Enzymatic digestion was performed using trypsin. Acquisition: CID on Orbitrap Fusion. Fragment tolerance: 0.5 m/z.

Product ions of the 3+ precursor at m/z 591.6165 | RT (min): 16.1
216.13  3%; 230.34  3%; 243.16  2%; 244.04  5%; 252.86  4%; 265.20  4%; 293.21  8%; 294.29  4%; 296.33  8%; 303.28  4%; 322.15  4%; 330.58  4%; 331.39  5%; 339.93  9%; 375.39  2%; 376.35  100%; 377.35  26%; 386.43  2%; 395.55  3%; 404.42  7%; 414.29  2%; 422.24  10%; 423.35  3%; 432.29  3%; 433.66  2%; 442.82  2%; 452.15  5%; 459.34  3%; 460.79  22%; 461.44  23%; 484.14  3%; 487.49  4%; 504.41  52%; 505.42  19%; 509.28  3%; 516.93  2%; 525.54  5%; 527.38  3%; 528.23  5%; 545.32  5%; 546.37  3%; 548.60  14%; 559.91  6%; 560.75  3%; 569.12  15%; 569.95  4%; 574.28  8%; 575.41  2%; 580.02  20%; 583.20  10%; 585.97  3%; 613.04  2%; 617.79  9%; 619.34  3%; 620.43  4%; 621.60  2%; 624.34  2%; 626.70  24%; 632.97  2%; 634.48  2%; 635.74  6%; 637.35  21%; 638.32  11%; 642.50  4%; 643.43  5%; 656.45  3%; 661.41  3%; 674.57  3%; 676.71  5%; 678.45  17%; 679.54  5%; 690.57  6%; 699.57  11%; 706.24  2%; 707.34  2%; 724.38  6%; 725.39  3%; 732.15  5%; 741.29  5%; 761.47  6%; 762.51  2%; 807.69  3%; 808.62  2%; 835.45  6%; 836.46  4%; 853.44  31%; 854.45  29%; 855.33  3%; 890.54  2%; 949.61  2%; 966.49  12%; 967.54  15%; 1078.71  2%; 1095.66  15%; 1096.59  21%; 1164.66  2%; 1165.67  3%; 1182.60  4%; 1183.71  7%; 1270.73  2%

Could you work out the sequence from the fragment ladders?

Neutral mass 1771.828 Da (precursor m/z 591.6165, 3+).

The y-ion series, read from the C-terminus, with a start of 19.018 (water plus a proton):
y1 376.35: +357.33 = K(+229.16)
y2 504.41: +128.06 = Q
y4 678.45: +174.04 = a mass that would fit S + S
Intact peptide (MH+) less the final y ion: 1094.38 = an unresolved gap

b-ion series, N-terminus onward, starting at 1.007 (a proton):
b2 293.21: +292.20 = a gap that may be E + Y (this step gives no order)
b3 422.24: +129.03 = E
b4 509.28: +87.04 = S
b5 637.35: +128.07 = Q
b6 724.38: +87.03 = S
b7 853.44: +129.06 = E
b8 966.49: +113.05 = L/I
b9 1095.66: +129.17 = E
b10 1182.60: +86.94 = S
From the last b ion to the whole peptide (MH+ - H2O): 572.22 = an unresolved gap

Across the two ladders, b 1182.60 to the complement of y 504.41: 86.83 = S

Sequence with mass gaps: {292.20}ESQSELESSQK[TMT6plex]. L stands for leucine or isoleucine, which have the same mass.

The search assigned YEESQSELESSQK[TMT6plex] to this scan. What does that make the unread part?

292.20 Da is YE, whose residues add up to 292.106.
Peptide mass: 1771.831 Da (calculated).

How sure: 0.99
Labelled peaks:
  265.20 a2+
  293.21 b2+
  339.93 y4++
  376.35 y1+
  377.35 y1+ iso1
  422.24 b3+
  423.35 b3+ iso1
  460.79 y6++
  504.41 y2+
  505.42 y2+ iso1
  509.28 b4+
  525.54 y7++
  548.60 b9++
  569.12 y8++
  619.34 b5-H2O+
  632.97 y9++
  637.35 b5+
  638.32 b5+ iso1
  661.41 y4-NH3+
  678.45 y4+
  679.54 y4+ iso1
  699.57 b12++
  724.38 b6+
  725.39 b6+ iso1
  853.44 b7+
  966.49 b8+
  1095.66 b9+
  1182.60 b10+